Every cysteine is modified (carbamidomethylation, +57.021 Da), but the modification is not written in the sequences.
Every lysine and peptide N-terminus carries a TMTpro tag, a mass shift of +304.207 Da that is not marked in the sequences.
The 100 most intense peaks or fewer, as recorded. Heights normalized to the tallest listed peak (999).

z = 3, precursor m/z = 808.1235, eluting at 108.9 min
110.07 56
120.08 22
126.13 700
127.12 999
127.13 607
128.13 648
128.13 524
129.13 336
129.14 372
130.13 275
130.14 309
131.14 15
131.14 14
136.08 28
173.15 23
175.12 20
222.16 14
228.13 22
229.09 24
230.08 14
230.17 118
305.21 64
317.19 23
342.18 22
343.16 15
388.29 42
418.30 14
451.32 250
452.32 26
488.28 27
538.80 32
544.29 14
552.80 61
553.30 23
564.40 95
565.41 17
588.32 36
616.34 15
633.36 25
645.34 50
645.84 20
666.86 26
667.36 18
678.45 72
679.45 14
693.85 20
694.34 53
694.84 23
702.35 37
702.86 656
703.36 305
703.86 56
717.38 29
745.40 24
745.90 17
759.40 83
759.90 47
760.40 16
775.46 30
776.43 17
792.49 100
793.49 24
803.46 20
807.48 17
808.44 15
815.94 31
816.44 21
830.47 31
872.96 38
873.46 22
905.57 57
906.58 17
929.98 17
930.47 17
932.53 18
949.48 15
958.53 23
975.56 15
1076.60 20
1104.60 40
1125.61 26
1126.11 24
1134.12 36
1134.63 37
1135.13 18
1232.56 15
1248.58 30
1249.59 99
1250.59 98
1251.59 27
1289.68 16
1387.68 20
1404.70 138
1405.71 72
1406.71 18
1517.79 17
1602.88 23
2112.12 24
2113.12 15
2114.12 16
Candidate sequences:
- GRDTLQEANDILNNLK [99%]
Molecular formula: C91[13C]14H178N26[15N]4O34 | Calculated monoisotopic mass: 2421.3473 Da | Precursor mass error: +0.6 ppm | Explained intensity: 88% | Backbone bonds with an ion: 11 of 15 | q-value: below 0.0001 | Source protein: Laminin subunit gamma-1 (LAMC1, P11047)
Annotation:
- reporter ion, 127.12
- reporter ion, 126.13
- b10++, 702.86
- reporter ion, 128.13
- reporter ion, 127.13
- reporter ion, 128.13
- reporter ion, 129.14
- reporter ion, 129.13
- reporter ion, 130.14
- b10++ M+1, 703.36
- reporter ion, 130.13
- y1+, 451.32
- b10+, 1404.70
- y4+, 792.49
- y2+, 564.40
- b11++, 759.40
- b10+ M+1, 1405.71
- y3+, 678.45
- cleaved tag, 305.21
- b7++, 552.80
- y5+, 905.57
- b10++ M+2, 703.86
- b10-NH3++, 694.34
- b9++, 645.34
- b11++ M+1, 759.90
- b7+, 1104.60
- b13++, 872.96
- b8++, 588.32
- b12++, 815.94
- b5-NH3+, 830.47
- y4-NH3+, 775.46
- b4-NH3+, 717.38
- b6++, 488.28
- y1+ M+1, 452.32
- b3+, 633.36
- internal NN, 229.09
- y4+ M+1, 793.49
- b3++, 317.19
- b6-NH3+, 958.53
- b7++ M+1, 553.30
- b10-NH3++ M+1, 694.84
- b13++ M+1, 873.46
- internal LN, 228.13
- internal LNN, 342.18
- b12++ M+1, 816.44
- a7+, 1076.60
- b10-H2O++, 693.85
- b10-NH3+, 1387.68
- b9++ M+1, 645.84
- b10+ M+2, 1406.71
- y2+ M+1, 565.41
- b14++ M+1, 930.47
- y5+ M+1, 906.58
- b14++, 929.98
- b11+, 1517.79
- b11++ M+2, 760.40
- b9+, 1289.68
- reporter ion, 131.14
- b6+, 975.56
- internal NDI, 343.16
- b3-NH3+, 616.34
- y3+ M+1, 679.45
- b7-NH3++, 544.29
- reporter ion, 131.14
- internal ND, 230.08

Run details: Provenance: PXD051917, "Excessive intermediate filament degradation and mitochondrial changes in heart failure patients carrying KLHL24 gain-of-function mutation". The sample material stems from Homo sapiens. Enzyme: trypsin. Recorded with HCD fragmentation (instrument: Orbitrap Exploris 480).